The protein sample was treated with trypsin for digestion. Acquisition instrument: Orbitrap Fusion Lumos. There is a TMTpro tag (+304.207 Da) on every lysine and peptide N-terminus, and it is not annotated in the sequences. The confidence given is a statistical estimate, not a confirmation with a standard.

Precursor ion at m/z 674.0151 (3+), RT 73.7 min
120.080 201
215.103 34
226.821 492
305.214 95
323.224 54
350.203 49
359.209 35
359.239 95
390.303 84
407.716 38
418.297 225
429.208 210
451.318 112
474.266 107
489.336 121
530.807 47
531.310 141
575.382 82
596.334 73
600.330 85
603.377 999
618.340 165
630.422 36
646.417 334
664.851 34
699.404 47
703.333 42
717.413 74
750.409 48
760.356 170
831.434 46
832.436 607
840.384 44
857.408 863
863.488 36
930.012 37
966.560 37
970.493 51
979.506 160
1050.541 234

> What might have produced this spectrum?
PESVDFAIPGNDDAIR
Est. probability: 0.99

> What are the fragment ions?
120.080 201 imm F
215.103 34 internal-VD
226.821 492 unassigned
305.214 95 whole tag
323.224 54 unassigned
350.203 49 unassigned
359.209 35 unassigned
359.239 95 y3+
390.303 84 unassigned
407.716 38 unassigned
418.297 225 unassigned
429.208 210 y8++
451.318 112 unassigned
474.266 107 y4+
489.336 121 unassigned
530.807 47 unassigned
531.310 141 b2+
575.382 82 unassigned
596.334 73 unassigned
600.330 85 b3-H2O+
603.377 999 unassigned
618.340 165 b3+
630.422 36 unassigned
646.417 334 unassigned
664.851 34 unassigned
699.404 47 b4-H2O+
703.333 42 y6+
717.413 74 b4+
750.409 48 unassigned
760.356 170 y7+
831.434 46 unassigned
832.436 607 b5+
840.384 44 y8-NH3+
857.408 863 y8+
863.488 36 unassigned
930.012 37 unassigned
966.560 37 unassigned
970.493 51 y9+
979.506 160 b6+
1050.541 234 b7+

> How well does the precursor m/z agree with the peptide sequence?
Theoretical m/z 674.0151; mass error 0.0 ppm.

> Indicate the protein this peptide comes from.
Small ribosomal subunit protein uS2 (rpsB, Q6MGY6), residues 193 to 208.

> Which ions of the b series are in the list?
b2, b3, b4, b5, b6 and b7.